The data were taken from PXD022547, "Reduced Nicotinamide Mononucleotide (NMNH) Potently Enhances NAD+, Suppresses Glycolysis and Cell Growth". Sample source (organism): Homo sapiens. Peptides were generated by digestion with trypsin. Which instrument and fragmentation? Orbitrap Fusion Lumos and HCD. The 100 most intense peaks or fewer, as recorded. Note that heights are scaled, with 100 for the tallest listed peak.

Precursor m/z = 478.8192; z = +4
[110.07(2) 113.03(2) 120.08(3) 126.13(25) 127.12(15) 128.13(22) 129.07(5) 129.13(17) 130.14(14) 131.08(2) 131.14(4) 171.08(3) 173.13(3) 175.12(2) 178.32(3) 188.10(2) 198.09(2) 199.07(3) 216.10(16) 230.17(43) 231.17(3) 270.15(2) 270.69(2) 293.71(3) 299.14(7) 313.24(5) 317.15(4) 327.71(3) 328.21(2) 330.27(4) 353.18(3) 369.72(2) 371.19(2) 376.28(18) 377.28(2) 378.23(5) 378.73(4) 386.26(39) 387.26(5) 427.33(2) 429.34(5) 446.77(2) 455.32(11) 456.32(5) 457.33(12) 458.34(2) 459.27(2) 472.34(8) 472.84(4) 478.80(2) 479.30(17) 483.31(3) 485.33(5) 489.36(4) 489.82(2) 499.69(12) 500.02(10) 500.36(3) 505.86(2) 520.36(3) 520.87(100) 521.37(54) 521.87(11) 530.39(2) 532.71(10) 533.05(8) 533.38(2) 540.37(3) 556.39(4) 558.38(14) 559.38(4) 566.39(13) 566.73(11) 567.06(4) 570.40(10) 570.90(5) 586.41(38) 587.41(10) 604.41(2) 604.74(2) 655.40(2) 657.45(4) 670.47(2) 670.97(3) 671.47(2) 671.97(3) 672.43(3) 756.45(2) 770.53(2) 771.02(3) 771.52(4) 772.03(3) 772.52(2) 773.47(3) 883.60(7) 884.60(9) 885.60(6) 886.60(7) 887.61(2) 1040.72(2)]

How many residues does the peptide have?
Residues: 11.

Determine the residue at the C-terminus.
The residue is lysine (K).

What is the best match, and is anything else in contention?
1. TNTVK[TMT6plex]VPK[TMT6plex]PIK[TMT6plex] [almost certain, 99%]

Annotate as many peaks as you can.
| m/z | ion |
|---|---|
| 376.28 | y1 |
| 489.36 | y2 |
| 586.41 | y3 |
| 293.71 | y3^2+ |
| 472.34 | y4^2+ |
| 1040.72 | y5 |
| 520.87 | y5^2+ |
| 570.40 | y6^2+ |
| 499.69 | y7^3+ |
| 532.71 | y8^3+ |
| 566.39 | y9^3+ |
| 604.41 | y10^3+ |
| 216.10 | b2 |
| 317.15 | b3 |
| 773.47 | b5 |
| 198.09 | b2-H2O |
| 199.07 | b2-NH3 |
| 299.14 | b3-H2O |
| 756.45 | b5-NH3 |
| 378.23 | b5-H2O^2+ |
| 378.73 | b5-NH3^2+ |
| 188.10 | a2 |
| 427.33 | internal PK[TMT6plex]-CO |
| 429.34 | internal VK[TMT6plex]-CO |
| 455.32 | internal PK[TMT6plex] |
| 457.33 | internal VK[TMT6plex] |
| 540.37 | internal TVK[TMT6plex]-H2O |
| 558.38 | internal TVK[TMT6plex] |
| 657.45 | internal TVK[TMT6plex]V |
| 230.17 | tag ion |
| 126.13 | reporter ion |
| 127.12 | reporter ion |
| 128.13 | reporter ion |
| 129.13 | reporter ion |
| 130.14 | reporter ion |
| 131.14 | reporter ion |
| 231.17 | tag ion iso1 |
| 377.28 | y1 iso1 |
| 456.32 | internal PK[TMT6plex] iso1 |
| 458.34 | internal VK[TMT6plex] iso1 |
| 472.84 | y4^2+ iso1 |
| 500.02 | y7^3+ iso1 |
| 500.36 | y7^3+ iso2 |
| 521.37 | y5^2+ iso1 |
| 521.87 | y5^2+ iso2 |
| 533.05 | y8^3+ iso1 |
| 533.38 | y8^3+ iso2 |
| 559.38 | internal TVK[TMT6plex] iso1 |
| 566.73 | y9^3+ iso1 |
| 567.06 | y9^3+ iso2 |
| 570.90 | y6^2+ iso1 |
| 587.41 | y3 iso1 |
| 604.74 | y10^3+ iso1 |

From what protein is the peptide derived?
Ketosamine-3-kinase (FN3KRP, Q9HA64), residues 65 to 75.

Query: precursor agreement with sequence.
Against the calculated m/z of 478.8195, the error is -0.7 ppm.

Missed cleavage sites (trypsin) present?
Missed after K5; count 1.